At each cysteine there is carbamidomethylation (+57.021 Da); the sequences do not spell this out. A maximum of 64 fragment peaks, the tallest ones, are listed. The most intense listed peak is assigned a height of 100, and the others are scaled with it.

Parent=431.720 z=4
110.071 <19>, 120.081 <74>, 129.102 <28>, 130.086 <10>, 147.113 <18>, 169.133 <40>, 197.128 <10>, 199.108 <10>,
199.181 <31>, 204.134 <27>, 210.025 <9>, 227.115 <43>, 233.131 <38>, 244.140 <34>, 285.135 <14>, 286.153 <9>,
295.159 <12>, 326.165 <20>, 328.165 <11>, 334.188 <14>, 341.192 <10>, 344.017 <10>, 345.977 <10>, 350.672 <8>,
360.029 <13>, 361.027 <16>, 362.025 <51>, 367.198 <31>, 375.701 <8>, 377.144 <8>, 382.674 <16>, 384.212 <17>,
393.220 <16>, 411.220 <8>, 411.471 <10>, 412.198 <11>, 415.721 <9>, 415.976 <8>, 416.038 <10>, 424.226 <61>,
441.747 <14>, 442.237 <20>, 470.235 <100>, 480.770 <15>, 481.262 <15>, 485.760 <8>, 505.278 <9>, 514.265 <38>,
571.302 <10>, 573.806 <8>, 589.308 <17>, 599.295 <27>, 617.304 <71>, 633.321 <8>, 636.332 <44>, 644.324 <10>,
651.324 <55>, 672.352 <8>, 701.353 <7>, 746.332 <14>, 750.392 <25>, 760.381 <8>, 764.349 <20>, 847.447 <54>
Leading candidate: SRPEFM(ox)LPVHFYGK
How sure: almost certain, 99%
Calculated mass: 1722.8552 Da
Bonds covered: 12 of 13
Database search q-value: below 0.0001
Source protein: Glycogen phosphorylase, liver form (PYGL, P06737)
Location: 193-206
Species: Homo sapiens
Neutral mass: 1722.851 Da
Order not fixed by the main ion series: S1-R2
Peak labels: imm H = 110.07, imm F = 120.08, y1-H2O = 129.10, y1-NH3 = 130.09, y1 = 147.11, PV-CO internal = 169.13, PV internal = 197.13, y2 = 204.13, b2-NH3 = 227.12, b2 = 244.14, HF internal = 285.14, y5²⁺ = 326.17, PVH internal = 334.19, b3 = 341.19, y3 = 367.20, y6²⁺ = 375.70, b6²⁺ = 382.67, prec-CH4SO⁴⁺ = 415.72, prec-CH4SO⁴⁺ iso1 = 415.98, y7²⁺ = 424.23, a4 = 442.24, b4 = 470.24, y8²⁺ = 480.77, y4 = 514.27, a5 = 589.31, b5-H2O = 599.30, b5 = 617.30, y5 = 651.32, b6-H2O = 746.33, y6 = 750.39, y7 = 847.45

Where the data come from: Source organism: Homo sapiens. Recorded for this sample: strain: HEK293T; material: cell lysate immunoprecipitate; genotype: Flag-DCLK1 overexpression; extract: co-immunoprecipitation. The proteins underwent trypsin digestion. These are HCD spectra acquired on Q Exactive Plus.